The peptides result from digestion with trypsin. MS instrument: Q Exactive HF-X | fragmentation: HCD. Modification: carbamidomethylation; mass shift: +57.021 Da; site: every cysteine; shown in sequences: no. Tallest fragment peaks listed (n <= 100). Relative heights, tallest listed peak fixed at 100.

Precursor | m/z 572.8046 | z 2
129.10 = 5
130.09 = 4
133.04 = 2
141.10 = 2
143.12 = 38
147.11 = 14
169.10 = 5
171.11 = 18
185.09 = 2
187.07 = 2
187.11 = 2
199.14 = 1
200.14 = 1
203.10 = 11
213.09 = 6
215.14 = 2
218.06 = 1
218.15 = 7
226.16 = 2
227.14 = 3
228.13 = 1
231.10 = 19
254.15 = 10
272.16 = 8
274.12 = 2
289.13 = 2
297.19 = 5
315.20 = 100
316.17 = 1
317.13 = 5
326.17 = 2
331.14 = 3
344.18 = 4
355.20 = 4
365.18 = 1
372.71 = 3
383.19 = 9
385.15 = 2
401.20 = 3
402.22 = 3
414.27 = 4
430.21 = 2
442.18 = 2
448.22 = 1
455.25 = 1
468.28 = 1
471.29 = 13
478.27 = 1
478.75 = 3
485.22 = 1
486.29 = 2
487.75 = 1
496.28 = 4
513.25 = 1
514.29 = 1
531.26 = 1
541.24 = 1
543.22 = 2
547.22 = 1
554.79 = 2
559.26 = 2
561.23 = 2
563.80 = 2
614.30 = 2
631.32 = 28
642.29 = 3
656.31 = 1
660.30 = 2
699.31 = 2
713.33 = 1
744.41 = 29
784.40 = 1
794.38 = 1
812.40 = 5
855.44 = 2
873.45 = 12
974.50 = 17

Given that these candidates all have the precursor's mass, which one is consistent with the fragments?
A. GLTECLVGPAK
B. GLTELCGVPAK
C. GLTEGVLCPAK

B: GLTELCGVPAK.

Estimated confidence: 99%
Peak identities:
y3: 315.20
a2: 143.12
y7: 744.41
y6: 631.32
int. TE: 231.10
b2: 171.11
y9: 974.50
y1: 147.11
y5: 471.29
y8: 873.45
int. TE-28: 203.10
b3-18: 254.15
b4-18: 383.19
b3: 272.16
y2: 218.15
int. TE-18: 213.09
y1-18: 129.10
y3-18: 297.19
b8-18: 812.40
int. CGV: 317.13
int. PA: 169.10
int. LTE: 344.18
y1-17: 130.09
y4: 414.27
b5-18: 496.28
b4: 401.20
y9-18^2+: 478.75
int. LCG: 331.14
y7^2+: 372.71
int. PA-28: 141.10
int. LTE-18: 326.17
int. LCGV: 430.21
imm C(cam): 133.04
int. LC: 274.12
int. LT: 215.14
a5: 486.29
y8-18: 855.44
p-18^2+: 563.80
y6-17: 614.30
b5: 514.29
int. CG: 218.06
b6-18: 656.31
y9^2+: 487.75
b7-18: 713.33
y2-18: 200.14
y6^2+: 316.17